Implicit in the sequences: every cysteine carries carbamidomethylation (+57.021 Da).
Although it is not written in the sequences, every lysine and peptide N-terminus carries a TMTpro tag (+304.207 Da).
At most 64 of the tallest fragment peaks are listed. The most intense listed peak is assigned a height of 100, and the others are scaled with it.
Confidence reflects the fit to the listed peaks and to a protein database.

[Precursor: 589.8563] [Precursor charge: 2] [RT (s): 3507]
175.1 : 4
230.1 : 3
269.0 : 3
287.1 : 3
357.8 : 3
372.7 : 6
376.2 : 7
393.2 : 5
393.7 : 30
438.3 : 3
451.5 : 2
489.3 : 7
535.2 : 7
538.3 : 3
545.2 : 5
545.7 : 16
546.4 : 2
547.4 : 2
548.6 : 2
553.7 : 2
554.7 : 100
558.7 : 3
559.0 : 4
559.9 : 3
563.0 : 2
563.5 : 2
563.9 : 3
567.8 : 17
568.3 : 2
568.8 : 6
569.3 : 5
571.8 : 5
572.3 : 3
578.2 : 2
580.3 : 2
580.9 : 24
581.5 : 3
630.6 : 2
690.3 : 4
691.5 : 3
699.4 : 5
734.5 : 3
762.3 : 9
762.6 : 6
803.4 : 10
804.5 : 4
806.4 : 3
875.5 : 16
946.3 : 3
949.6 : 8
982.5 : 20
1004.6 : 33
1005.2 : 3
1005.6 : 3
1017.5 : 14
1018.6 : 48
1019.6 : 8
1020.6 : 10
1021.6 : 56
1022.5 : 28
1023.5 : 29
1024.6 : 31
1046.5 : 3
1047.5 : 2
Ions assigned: 175.1: y1+ | 287.1: y2-NH3+ | 376.2: b1+ | 393.7: y7-H2O++ or y7-NH3++ | 489.3: b2+ | 580.9: prec-H2O++ | 690.3: y6+ | 734.5: a5+ | 762.3: b5+ | 803.4: y7+ | 804.5: y7+ isotope | 875.5: b6+ | 1004.6: b7+
Proposed peptide: ALTTAIER
Estimated confidence: 98%
Formula: C45[13C]7H92N12[15N]2O16
Theoretical neutral mass: 1177.6991 Da
Error: -0.9 ppm
Explained intensity: 23%
Bonds covered: 5 of 7
Source protein: VWFA domain-containing protein (KY5_2877c, A0A291Q8T5)
Location: 510-517
Protein's organism: Streptomyces formicae
Stretches of unproven order: T3-A5

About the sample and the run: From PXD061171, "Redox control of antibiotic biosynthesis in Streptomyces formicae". The sample under study is from Streptomyces formicae. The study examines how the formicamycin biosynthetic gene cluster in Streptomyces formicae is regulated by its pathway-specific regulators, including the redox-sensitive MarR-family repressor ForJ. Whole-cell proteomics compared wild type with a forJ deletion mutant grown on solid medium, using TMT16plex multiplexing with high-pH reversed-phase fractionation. Experimental condition: material: whole-cell biomass; medium: SFM agar; time: 5 days growth. Protease: trypsin. Run on Orbitrap Eclipse, fragmented with CID. Fragment tolerance: 0.5 m/z.